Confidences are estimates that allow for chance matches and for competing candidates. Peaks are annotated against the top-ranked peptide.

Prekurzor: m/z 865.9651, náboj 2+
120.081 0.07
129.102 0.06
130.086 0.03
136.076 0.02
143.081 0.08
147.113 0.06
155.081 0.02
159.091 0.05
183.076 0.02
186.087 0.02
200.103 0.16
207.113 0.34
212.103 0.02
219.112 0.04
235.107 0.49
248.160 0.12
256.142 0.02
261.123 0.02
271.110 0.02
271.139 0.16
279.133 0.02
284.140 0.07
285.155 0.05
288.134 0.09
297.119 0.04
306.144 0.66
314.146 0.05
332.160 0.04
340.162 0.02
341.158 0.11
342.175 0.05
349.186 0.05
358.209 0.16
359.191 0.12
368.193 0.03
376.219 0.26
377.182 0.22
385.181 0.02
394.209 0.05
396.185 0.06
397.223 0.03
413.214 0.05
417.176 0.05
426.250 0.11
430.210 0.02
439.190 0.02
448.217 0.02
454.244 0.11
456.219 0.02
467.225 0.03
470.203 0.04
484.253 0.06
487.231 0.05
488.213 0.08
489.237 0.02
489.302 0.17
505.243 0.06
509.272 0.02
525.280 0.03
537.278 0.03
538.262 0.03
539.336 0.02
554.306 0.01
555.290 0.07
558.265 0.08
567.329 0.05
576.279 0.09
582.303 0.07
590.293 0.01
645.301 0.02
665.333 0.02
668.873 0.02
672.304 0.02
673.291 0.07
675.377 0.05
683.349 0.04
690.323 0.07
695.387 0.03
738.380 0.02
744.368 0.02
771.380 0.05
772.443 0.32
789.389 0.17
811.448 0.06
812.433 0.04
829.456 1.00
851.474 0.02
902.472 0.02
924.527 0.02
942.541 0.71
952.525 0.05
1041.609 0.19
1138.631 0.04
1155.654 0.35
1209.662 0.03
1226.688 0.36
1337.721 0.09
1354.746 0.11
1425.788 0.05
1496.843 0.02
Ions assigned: 147.11 (y1) | 248.16 (y2) | 376.22 (y3) | 489.30 (y4) | 675.38 (y5) | 772.44 (y6) | 829.46 (y7) | 942.54 (y8) | 1041.61 (y9) | 1155.65 (y10) | 1226.69 (y11) | 1354.75 (y12) | 1425.79 (y13) | 235.11 (b2) | 306.14 (b3) | 377.18 (b4) | 505.24 (b5) | 576.28 (b6) | 690.32 (b7) | 789.39 (b8) | 902.47 (b9) | 129.10 (y1-H2O) | 130.09 (y1-NH3) | 358.21 (y3-H2O) | 359.19 (y3-NH3) | 811.45 (y7-H2O) | 812.43 (y7-NH3) | 924.53 (y8-H2O) | 1138.63 (y10-NH3) | 1209.66 (y11-NH3) | 668.87 (y12-H2O++) | 288.13 (b3-H2O) | 487.23 (b5-H2O) | 488.21 (b5-NH3) | 558.27 (b6-H2O) | 672.30 (b7-H2O) | 673.29 (b7-NH3) | 771.38 (b8-H2O) | 207.11 (a2) | 349.19 (a4) | 143.08 (internal AA) | 155.08 (internal GP) | 186.09 (internal AN) | 200.10 (internal AQ) | 219.11 (internal FA) | 256.14 (internal PW-CO) | 271.14 (internal AAQ) | 284.14 (internal PW) | 285.16 (internal ANV) | 314.15 (internal QAN) | 341.16 (internal GPW) | 342.18 (internal AAQA) | 385.18 (internal AQAN) | 397.22 (internal PWI) | 413.21 (internal QANV) | 454.24 (internal IGPW) | 525.28 (internal PWIQ) | 120.08 (Imm-F) | 159.09 (Imm-W)
Top candidate: SFAAQANVIGPWIQTK
Confidence: almost certain
Elemental formula: C80H123N21O22; Matched intensity: 86%; Bonds covered: 14 of 15; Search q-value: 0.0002; Observed mass: 1729.916 Da; Order taken from the database: S1-F2

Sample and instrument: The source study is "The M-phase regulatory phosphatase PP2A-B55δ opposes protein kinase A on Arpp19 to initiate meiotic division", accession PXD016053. The analysed material came from Xenopus laevis. The proteins were cleaved with trypsin. MS instrument: Q Exactive Plus.